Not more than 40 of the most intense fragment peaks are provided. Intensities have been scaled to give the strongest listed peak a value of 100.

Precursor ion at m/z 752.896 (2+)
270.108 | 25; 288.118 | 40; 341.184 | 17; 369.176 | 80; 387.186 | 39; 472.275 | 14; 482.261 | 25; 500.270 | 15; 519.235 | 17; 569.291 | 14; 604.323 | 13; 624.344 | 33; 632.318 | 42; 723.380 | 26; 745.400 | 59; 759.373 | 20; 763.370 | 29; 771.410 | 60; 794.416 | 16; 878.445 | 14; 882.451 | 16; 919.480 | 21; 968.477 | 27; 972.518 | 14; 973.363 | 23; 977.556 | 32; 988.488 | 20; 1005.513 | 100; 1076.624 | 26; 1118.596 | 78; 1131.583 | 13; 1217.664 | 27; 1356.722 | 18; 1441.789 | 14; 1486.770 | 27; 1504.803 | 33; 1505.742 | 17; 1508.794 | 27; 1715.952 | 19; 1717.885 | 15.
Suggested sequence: DATVLSFFHILNGA
ID confidence: fairly confident, 90%
PTMs: none | Calculated monoisotopic mass: 1503.7722 Da | Intensity explained: 52% | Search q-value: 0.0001 | Source protein: Leucine-rich PPR motif-containing protein, mitochondrial (Lrpprc, Q6PB66) | Observed mass: 1503.777 Da | Specificity: one end was not made by the enzyme
Explained peaks:
270.108 | 25 <b3-H2O>; 288.118 | 40 <b3>; 341.184 | 17 <?>; 369.176 | 80 <b4-H2O>; 387.186 | 39 <b4>; 472.275 | 14 <a5>; 482.261 | 25 <b5-H2O>; 500.270 | 15 <b5>; 519.235 | 17 <internal SFFH>; 569.291 | 14 <b6-H2O>; 604.323 | 13 <?>; 624.344 | 33 <y6>; 632.318 | 42 <?>; 723.380 | 26 <?>; 745.400 | 59 <?>; 759.373 | 20 <?>; 763.370 | 29 <?>; 771.410 | 60 <y7>; 794.416 | 16 <?>; 878.445 | 14 <?>; 882.451 | 16 <?>; 919.480 | 21 <?>; 968.477 | 27 <?>; 972.518 | 14 <?>; 973.363 | 23 <?>; 977.556 | 32 <?>; 988.488 | 20 <y9-NH3>; 1005.513 | 100 <y9>; 1076.624 | 26 <?>; 1118.596 | 78 <y10>; 1131.583 | 13 <b10>; 1217.664 | 27 <y11>; 1356.722 | 18 <?>; 1441.789 | 14 <?>; 1486.770 | 27 <?>; 1504.803 | 33 <?>; 1505.742 | 17 <?>; 1508.794 | 27 <?>; 1715.952 | 19 <?>; 1717.885 | 15 <?>.

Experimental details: The sample material stems from Mus musculus. Conditions of this sample: treatment: proximity-dependent biotinylation of Lima1 interactors; extract: anti-biotin antibody enrichment of biotinylated peptides. Digest: trypsin. Source instrument: timsTOF Pro. Processing: isotope clusters collapsed and converted to charge 1; other peaks left as measured.